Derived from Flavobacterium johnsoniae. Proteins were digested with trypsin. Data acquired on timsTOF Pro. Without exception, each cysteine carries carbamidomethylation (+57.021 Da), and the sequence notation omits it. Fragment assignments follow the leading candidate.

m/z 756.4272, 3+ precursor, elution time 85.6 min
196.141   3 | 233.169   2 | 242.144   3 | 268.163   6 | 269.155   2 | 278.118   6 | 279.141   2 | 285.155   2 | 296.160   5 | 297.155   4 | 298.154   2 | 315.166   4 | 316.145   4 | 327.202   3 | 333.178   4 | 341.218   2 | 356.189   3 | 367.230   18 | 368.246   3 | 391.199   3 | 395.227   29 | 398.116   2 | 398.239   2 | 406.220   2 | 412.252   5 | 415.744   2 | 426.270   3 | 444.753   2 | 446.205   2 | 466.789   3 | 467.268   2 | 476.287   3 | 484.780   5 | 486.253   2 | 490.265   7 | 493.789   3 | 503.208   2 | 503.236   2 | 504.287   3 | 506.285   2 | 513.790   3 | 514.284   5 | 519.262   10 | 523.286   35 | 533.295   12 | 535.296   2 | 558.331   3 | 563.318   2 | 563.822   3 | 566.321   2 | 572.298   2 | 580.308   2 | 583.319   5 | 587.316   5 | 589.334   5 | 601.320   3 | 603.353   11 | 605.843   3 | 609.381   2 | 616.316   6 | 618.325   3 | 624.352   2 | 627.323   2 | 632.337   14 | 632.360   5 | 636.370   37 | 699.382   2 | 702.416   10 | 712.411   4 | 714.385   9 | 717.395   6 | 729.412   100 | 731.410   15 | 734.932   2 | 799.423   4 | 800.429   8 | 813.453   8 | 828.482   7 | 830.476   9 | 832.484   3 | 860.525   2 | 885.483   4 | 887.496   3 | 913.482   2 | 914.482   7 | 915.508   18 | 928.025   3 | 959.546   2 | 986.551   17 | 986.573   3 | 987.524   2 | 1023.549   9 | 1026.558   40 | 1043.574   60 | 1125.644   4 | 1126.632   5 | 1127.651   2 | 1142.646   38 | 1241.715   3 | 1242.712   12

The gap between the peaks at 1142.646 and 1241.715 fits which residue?
Taking the difference yields 99.069, in agreement with valine (V), residue mass 99.068.

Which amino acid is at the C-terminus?
K, that is, lysine.

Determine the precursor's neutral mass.
From (m/z − 1.00728) × 3 we get 2266.260 Da.

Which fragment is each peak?
y3 +DAK 333.178
y5 +SL 533.295
y6 +V 632.360
y7 +P 729.412
y8 +V 828.482
y9 +S 915.508
y10 +A 986.551
y10^2+ 493.789
y11 +G 1043.574
y12 +V 1142.646
y13 +V 1241.715
y15^2+ +NI 734.932
b3 +[Gln->pyro-Glu]-QAL 296.160
b4 +V 395.227
b5 +Q 523.286
b6 +I 636.370
b7 +Y 799.423
b8 +N 913.482
b9 +I 1026.558
b10 +V 1125.644
y3-18 315.166
y3-17 316.145
y10-18^2+ 484.780
y12-17^2+ 563.318
y18-18^2+ 928.025
a3 268.163
a8 885.483
int NIV 327.202
int LVQ 341.218
int IYN 391.199
int ALVQ 412.252
int NIVV 426.270
int YNIV 490.265

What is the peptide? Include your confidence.
- [Gln->pyro-Glu]-QALVQIYNIVVGASVPVSLDAK (0.99)

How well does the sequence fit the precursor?
Computed m/z 756.4264, giving +1.1 ppm error.

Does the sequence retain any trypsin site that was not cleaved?
No missed cleavages.